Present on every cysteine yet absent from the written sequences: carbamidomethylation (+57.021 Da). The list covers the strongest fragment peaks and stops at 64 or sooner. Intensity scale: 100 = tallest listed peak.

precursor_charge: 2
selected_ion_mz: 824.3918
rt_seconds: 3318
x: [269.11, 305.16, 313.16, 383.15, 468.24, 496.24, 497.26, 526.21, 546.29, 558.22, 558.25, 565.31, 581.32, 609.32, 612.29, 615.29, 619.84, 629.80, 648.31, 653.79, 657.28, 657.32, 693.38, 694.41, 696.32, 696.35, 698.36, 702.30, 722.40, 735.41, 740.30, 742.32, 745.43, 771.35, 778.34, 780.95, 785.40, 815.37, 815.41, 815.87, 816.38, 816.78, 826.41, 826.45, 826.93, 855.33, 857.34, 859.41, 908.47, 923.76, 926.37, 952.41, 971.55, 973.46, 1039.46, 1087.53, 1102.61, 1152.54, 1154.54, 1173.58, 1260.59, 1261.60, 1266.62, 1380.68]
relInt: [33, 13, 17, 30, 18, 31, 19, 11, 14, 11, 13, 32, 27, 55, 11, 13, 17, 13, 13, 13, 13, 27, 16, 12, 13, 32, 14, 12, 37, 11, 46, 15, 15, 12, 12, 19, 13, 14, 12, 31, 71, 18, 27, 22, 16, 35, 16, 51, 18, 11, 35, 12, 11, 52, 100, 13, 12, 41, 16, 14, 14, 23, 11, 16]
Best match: HMNLILADCEEFR
Match confidence: 0.99
Modified residues: only the fixed ones; Molecular formula: C70H110N20O22S2; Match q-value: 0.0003; Order not shown by the fragments: H1-M2, C9-R13
Identified fragments: y5 740.30, y6 855.33, y7 926.37, y8 1039.46, y9 1152.54, b2 269.11, b3 383.15, b4 496.24, b5 609.32, b6 722.40, b8 908.47, y2-NH3 305.16, a4 468.24, a5 581.32, a6 694.41, precursor-NH3(2+) 815.87

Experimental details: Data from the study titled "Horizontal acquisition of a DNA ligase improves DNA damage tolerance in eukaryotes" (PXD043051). The sample comes from Adineta vaga. Recorded for this sample: material: whole animal soluble protein extract. Enzyme: trypsin. Instrument: timsTOF Pro.